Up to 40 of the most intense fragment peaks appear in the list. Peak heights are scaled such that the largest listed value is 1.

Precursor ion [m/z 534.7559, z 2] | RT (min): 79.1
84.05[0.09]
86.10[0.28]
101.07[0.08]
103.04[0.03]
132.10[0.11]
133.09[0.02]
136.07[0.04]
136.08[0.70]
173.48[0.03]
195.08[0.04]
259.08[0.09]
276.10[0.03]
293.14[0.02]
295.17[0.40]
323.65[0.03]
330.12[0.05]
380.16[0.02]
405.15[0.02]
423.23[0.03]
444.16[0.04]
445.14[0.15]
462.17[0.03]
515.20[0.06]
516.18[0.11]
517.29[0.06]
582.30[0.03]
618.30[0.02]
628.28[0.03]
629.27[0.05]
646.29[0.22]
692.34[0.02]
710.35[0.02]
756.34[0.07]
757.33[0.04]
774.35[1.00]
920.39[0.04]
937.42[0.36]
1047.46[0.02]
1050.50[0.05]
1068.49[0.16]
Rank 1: QM(ox)ADALQYL (99%)
Modifications: oxidation on M2; Molecular formula: C46H73N11O16S; Calculated mass: 1067.4957 Da; Bonds covered: 5 of 8; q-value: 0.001; Measured neutral mass: 1067.497 Da; Residues the ladder does not order: Q1-M2, A3-D4, A5-L6
Marked peaks: 84.05 [immonium Q-NH3]; 86.10 [immonium L/I]; 101.07 [a1]; 132.10 [y1]; 136.08 [immonium Y]; 259.08 [b2-NH3]; 276.10 [b2]; 295.17 [y2]; 330.12 [b3-NH3]; 405.15 [internal M(ox)ADA]; 423.23 [y3]; 444.16 [b4-H2O]; 445.14 [b4-NH3]; 462.17 [b4]; 515.20 [b5-H2O]; 516.18 [b5-NH3]; 582.30 [b6-CH4SO]; 618.30 [a6]; 628.28 [b6-H2O]; 629.27 [b6-NH3]; 646.29 [b6]; 710.35 [b7-CH4SO]; 756.34 [b7-H2O]; 757.33 [b7-NH3]; 774.35 [b7]; 920.39 [b8-NH3]; 937.42 [b8]

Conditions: The sample comes from Homo sapiens. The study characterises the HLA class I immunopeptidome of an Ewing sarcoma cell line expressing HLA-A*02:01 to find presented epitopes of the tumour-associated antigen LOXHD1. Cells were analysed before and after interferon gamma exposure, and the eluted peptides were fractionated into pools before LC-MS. Sample conditions: run type: fraction series; strain: SK-N-MC expressing HLA-A*02:01; material: cells; health: Ewing sarcoma; treatment: untreated; extract: HLA class I peptides (bb7.2 immunoprecipitation); fraction: 3. Measurement was carried out with no protease digestion. Source instrument: Orbitrap Fusion.